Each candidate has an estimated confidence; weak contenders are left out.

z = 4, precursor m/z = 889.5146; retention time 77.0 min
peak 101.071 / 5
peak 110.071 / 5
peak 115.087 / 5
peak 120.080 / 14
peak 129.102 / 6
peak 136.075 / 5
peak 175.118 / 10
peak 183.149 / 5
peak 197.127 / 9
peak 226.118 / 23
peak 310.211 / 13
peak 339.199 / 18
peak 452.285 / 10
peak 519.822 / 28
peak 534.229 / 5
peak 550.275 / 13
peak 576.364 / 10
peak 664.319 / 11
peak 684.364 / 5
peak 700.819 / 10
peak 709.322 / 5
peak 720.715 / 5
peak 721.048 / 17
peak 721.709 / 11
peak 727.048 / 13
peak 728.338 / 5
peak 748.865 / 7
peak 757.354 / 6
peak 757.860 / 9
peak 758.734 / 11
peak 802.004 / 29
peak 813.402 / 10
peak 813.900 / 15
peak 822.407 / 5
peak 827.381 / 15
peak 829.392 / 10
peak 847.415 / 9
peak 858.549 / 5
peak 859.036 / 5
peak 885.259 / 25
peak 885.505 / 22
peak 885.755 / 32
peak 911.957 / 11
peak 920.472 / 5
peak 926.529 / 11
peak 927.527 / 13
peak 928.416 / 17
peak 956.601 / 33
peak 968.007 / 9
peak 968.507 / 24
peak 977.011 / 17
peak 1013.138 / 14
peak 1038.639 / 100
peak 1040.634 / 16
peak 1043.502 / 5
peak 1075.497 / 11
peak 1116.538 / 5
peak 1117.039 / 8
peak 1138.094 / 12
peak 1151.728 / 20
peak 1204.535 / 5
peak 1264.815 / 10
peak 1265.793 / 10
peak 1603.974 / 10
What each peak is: 101.071 = a1+, 110.071 = imm. H, 175.118 = y1+, 197.127 = PV internal, 226.118 = PQ internal, 310.211 = LPV internal, 339.199 = LPQ internal, 452.285 = LPQL internal, 519.822 = y9++, 534.229 = b5-NH3+, 576.364 = y10++, 700.819 = b13-NH3++, 709.322 = b13++, 757.354 = b14-NH3++, 757.860 = b14-NH3++ 13C, 802.004 = y14++, 813.402 = b15-H2O++, 813.900 = b15-NH3++, 822.407 = b15++, 858.549 = y15++, 885.259 = p-NH3++++, 885.505 = p-NH3++++ 13C, 885.755 = p-NH3++++ 13C2, 911.957 = b17-NH3++, 920.472 = b17++, 956.601 = y17++, 968.007 = b18-H2O++, 968.507 = b18-NH3++, 977.011 = b18++, 1013.138 = y18++, 1038.639 = y9+, 1151.728 = y10+, 1264.815 = y11+
Rank 1: QGIHDMLEHGGNKILPVLPQLIIPIKNALNLR
ID confidence: probable, 90%
Other contenders: none found
Chemical formula: C161H272N46O42S | Mass error: +0.3 ppm | Cleavages seen: 9 of 31 | Source protein: Parkin coregulated gene protein (PACRG, Q96M98) | Protein positions: 129-160 | Taxon: Homo sapiens | Precursor neutral mass: 3554.029 Da | Order not fixed by the main ion series: Q1-K13, P16-V17, P19-L21, P24-L31

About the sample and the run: Sample origin: Homo sapiens. Proteolytic enzyme: trypsin. Method used for fragmentation: HCD.